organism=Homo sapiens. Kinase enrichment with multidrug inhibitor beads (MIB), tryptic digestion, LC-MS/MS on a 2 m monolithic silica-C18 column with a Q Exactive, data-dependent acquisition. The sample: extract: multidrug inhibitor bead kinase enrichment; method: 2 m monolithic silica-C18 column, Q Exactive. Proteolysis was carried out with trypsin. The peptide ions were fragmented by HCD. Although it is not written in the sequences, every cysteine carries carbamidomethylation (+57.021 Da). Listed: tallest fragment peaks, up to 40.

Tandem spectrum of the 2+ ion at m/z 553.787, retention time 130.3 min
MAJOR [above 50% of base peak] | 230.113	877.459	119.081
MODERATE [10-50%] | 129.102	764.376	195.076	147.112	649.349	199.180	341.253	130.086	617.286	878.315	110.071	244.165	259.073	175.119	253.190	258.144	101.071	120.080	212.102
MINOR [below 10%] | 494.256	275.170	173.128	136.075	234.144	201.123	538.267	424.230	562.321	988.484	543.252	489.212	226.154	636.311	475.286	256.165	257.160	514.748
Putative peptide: TQLN(deam)SSSLQK
Confidence in the match: 99%
Chemical formula: C45H79N13O19; Theoretical neutral mass: 1105.5615 Da; Organism: Homo sapiens; Observed mass: 1105.559 Da
Identified fragments:
  101.071 imm. Q
  129.102 y1-H2O
  130.086 y1-NH3
  147.112 y1
  173.128 internal-SL-CO
  201.123 internal-SL
  212.102 b2-H2O
  230.113 b2
  257.160 y2-H2O
  258.144 y2-NH3
  275.170 y2
  475.286 y4
  494.256 y9-H2O++
  562.321 y5
  649.349 y6
  764.376 y7
  877.459 y8
  988.484 y9-NH3